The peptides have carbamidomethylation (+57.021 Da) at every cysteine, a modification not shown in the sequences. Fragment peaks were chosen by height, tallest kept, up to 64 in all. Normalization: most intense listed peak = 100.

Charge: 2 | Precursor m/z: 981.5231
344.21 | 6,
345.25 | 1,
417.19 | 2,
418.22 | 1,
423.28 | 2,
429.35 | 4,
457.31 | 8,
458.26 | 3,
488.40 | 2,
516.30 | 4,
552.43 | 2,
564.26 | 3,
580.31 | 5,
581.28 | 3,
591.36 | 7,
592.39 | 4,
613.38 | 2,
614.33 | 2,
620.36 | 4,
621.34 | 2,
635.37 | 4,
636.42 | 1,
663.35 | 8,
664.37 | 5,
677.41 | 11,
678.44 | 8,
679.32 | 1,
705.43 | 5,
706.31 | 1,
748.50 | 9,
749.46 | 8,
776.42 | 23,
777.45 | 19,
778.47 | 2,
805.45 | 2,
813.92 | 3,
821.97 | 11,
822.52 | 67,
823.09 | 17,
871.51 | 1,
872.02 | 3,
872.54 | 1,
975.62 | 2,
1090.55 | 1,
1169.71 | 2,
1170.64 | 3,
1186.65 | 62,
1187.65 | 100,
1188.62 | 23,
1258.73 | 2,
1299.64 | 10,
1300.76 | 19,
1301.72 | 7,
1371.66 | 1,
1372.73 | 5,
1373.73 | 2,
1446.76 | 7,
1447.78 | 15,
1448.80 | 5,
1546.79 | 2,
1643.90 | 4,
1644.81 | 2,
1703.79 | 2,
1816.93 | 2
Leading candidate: YGVPVFLPNGNVNPAYLK (confidence 99%)
Precursor error: -4.8 ppm; Share of listed intensity explained: 28%; Bond coverage: 8 of 17; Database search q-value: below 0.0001; From protein: Uncharacterized protein (AB1Y20_022173, A0AB34JIK0)
Labelled peaks:
417.19	b4
423.28	y3
516.30	b5
591.36	y5
635.37	a6
663.35	b6
705.43	y6
706.31	y6 isotope
748.50	a7
776.42	b7
821.97	y15 2+
1186.65	y11
1299.64	y12
1371.66	b13
1446.76	y13

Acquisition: The biological source of the sample is Prymnesium parvum. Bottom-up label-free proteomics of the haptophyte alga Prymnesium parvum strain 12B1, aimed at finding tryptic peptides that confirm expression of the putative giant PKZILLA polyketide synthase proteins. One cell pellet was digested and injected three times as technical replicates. Recorded for this sample: strain: 12B1; material: lyophilized cell pellet; extract: tryptic peptides (urea/SDS lysate). Digestion of the proteins employed trypsin. MS2 spectra: CID, acquired on Orbitrap Fusion. Expect fragment mass errors of up to 0.5 m/z.